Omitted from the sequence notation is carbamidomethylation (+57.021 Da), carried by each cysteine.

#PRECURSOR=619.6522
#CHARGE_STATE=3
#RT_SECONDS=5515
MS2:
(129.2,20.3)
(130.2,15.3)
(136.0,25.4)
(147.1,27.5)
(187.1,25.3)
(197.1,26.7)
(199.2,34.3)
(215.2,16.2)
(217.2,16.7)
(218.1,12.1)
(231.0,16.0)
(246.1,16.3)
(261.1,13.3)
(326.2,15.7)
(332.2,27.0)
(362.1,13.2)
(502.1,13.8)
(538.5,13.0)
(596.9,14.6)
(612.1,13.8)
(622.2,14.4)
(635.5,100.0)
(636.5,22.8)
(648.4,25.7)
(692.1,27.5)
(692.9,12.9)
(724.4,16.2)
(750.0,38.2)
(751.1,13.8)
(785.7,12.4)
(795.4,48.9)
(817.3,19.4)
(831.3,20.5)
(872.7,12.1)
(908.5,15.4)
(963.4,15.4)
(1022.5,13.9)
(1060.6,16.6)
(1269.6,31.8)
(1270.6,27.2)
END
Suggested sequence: LTEMIPLCNHPASFVK [very high, 99%]
Modifications: only the fixed ones
Calculated mass: 1855.9325 Da
Backbone bonds with an ion: 7 of 15
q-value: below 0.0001
Protein: FAST kinase domain-containing protein 1, mitochondrial (FASTKD1, Q53R41)
Location: 293-308
Organism: Homo sapiens
Neutral mass: 1855.935 Da
Residues the ladder does not order: E3-M4, P6-H10, P11-F14
Assignments: 635.5 = y11²⁺ | 1269.6 = y11 | 692.1 = y12²⁺ | 147.1 = y1 | 1270.6 = y11+i | 197.1 = b2-H2O or y3²⁺ | 648.4 = y6 | 187.1 = a2 | 129.2 = y1-H2O | 246.1 = y2 | 215.2 = b2 | 326.2 = b3-H2O | 872.7 = y15²⁺

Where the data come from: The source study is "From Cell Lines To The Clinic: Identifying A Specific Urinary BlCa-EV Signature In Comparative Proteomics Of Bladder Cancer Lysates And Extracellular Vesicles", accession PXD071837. The sample material stems from Homo sapiens. enzyme=trypsin. Fragment spectra were generated by HCD and measured on Orbitrap Eclipse. Expect fragment mass errors of up to 0.5 m/z.